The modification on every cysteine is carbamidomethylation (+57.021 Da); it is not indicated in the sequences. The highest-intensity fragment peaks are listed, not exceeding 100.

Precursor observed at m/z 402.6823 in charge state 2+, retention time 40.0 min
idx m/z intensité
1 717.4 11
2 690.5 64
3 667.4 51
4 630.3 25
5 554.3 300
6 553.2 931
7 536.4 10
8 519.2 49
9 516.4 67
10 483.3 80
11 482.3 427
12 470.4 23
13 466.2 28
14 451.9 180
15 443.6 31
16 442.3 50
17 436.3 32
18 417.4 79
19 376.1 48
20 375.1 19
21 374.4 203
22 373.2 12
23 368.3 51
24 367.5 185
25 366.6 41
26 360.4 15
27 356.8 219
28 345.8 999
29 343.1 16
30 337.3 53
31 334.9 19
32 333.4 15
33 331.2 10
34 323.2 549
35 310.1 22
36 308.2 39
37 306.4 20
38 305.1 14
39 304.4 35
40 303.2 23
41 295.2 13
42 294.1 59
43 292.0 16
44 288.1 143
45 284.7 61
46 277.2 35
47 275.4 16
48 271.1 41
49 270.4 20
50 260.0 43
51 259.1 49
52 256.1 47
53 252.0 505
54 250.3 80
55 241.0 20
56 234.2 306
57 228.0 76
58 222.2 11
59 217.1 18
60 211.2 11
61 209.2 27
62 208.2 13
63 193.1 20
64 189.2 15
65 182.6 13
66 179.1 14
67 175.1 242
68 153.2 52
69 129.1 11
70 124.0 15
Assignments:
- y1 +R, 175.1
- y3 +FC, 482.3
- y4 +A, 553.2
- y5++ +H, 345.8
- y6++ +G, 374.4
- b3 +GGH, 252.0
- b4 +A, 323.2
- b5 +F, 470.4
- b6 +C, 630.3
- b3-H2O, 234.2
- y3 isotope, 483.3
- y4 isotope, 554.3
Putative peptide: GGHAFCR
Confidence: 99%
Modifications: only the fixed ones
Formula: C33H49N13O9S
Theoretical neutral mass: 803.3497 Da
Intensity explained: 65%
Bonds covered: 6 of 6
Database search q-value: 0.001
Species: Homo sapiens
Cleavage: one end was not made by the enzyme
Residues whose order the peaks leave open: none

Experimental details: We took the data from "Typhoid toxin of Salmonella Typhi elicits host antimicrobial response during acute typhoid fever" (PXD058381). Source species: Homo sapiens. Sample conditions: material: blood plasma, immunodepleted of 14 abundant proteins. Enzyme used for proteolysis: trypsin. MS instrument: LTQ Orbitrap Elite | fragmentation: CID. Fragment m/z values are accurate only to about 0.5.